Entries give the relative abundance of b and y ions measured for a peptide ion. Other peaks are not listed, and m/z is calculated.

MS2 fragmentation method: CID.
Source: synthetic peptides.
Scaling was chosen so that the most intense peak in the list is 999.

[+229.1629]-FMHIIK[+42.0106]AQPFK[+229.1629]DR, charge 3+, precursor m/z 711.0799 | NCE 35
323.173 90 b3++
324.206 20 y3++
377.239 220 b1+
379.715 90 b4++
397.740 30 y4++
436.257 30 b5++
446.266 90 y5++
508.279 310 b2+
510.295 40 y6++
521.309 340 b6++
545.814 150 y7++
556.828 90 b7++
620.857 150 b8++
630.867 130 y8++
645.338 400 b3+
647.404 180 y3+
669.384 100 b9++
687.409 320 y9++
742.918 20 b10++
743.951 190 y10++
758.422 240 b4+
794.472 50 y4+
812.480 270 y11++
871.506 190 b5+
878.000 380 y12++
891.525 390 y5+
921.547 40 b11++
979.060 999 b12++
1019.584 90 y6+
1041.612 70 b6+
1090.621 130 y7+
1112.649 60 b7+
1240.707 50 b8+
1260.726 80 y8+
1373.810 50 y9+
1486.894 20 y10+

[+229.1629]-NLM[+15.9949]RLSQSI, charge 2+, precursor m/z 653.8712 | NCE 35
219.134 73 y2+
344.213 309 b1+
347.193 36 y3+
380.720 145 b4++
425.726 18 y7++
434.225 54 y4+
437.263 145 b5++
457.297 272 b2+
480.779 182 b6++
482.268 36 y8++
544.808 490 b7++
547.309 91 y5+
588.324 999 b8++
604.333 182 b3+
703.410 109 y6+
760.434 109 b4+
850.445 145 y7+
873.518 73 b5+
960.550 145 b6+
963.529 200 y8+
1088.608 200 b7+

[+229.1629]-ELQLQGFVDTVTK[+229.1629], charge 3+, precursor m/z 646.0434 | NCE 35
376.276 234 y1+
472.297 16 b2+
477.323 999 y2+
576.392 62 y3+
600.355 62 b3+
612.345 47 y9++
668.887 31 y10++
677.440 31 y4+
732.917 16 y11++
792.466 31 y5+
841.498 31 b5+
891.535 16 y6+
898.520 31 b6+
1045.588 47 b7+

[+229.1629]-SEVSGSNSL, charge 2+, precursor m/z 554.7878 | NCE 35
219.134 69 y2+
333.177 28 y3+
446.245 28 b2+
477.230 55 y5+
545.313 999 b3+
564.262 111 y6+
632.345 97 b4+
689.367 42 b5+
776.399 83 b6+
890.442 153 b7+
977.474 28 b8+

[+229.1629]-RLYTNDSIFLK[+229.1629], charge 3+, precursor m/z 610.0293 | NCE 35
318.718 20 y3++
331.713 10 b3++
375.260 20 y4++
376.276 350 y1+
439.258 30 b5++
489.360 400 y2+
496.772 999 b6++
540.288 490 b7++
583.835 20 y8++
596.830 509 b8++
636.428 579 y3+
662.419 20 b3+
670.364 519 b9++
726.906 210 b10++
749.512 100 y4+
836.544 689 y5+
877.509 10 b5+
951.571 10 y6+
992.536 30 b6+
1079.568 60 b7+
1192.652 70 b8+

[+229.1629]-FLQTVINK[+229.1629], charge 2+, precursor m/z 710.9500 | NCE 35
376.276 280 y1+
377.239 569 b1+
402.263 10 y5++
466.292 20 y6++
490.323 999 b2+
522.834 40 y7++
603.403 989 y3+
618.381 689 b3+
719.429 270 b4+
803.519 589 y5+
818.497 529 b5+
931.581 899 b6+
1044.661 529 y7+
1045.624 470 b7+

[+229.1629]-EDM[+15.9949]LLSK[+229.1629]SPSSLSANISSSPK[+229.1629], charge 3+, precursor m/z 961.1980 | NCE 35
376.276 83 y1+
473.328 500 y2+
474.240 333 b2+
560.361 83 y3+
646.370 83 b7++
647.393 166 y4+
689.886 83 b8++
734.425 666 y5+
847.509 250 y6+
881.987 166 b12++
925.503 333 b13++
934.475 999 b6+
1018.043 666 b15++
1032.589 166 y8+
1074.585 500 b16++
1118.101 166 b17++
1119.621 250 y9+
1161.617 166 b18++
1204.677 583 y19++
1262.191 83 y20++
1503.822 166 y13+
1590.854 83 y14+

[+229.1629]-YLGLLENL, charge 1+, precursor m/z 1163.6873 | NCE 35
393.234 130 b1+
506.318 190 b2+
563.339 310 b3+
676.423 559 b4+
771.461 50 y7+
789.507 619 b5+
918.550 999 b6+
1032.593 679 b7+

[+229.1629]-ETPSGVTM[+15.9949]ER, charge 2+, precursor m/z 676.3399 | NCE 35
359.213 20 b1+
460.260 20 b2+
644.345 999 b4+
800.435 10 b6+
892.419 20 y8+
901.483 10 b7+
993.467 10 y9+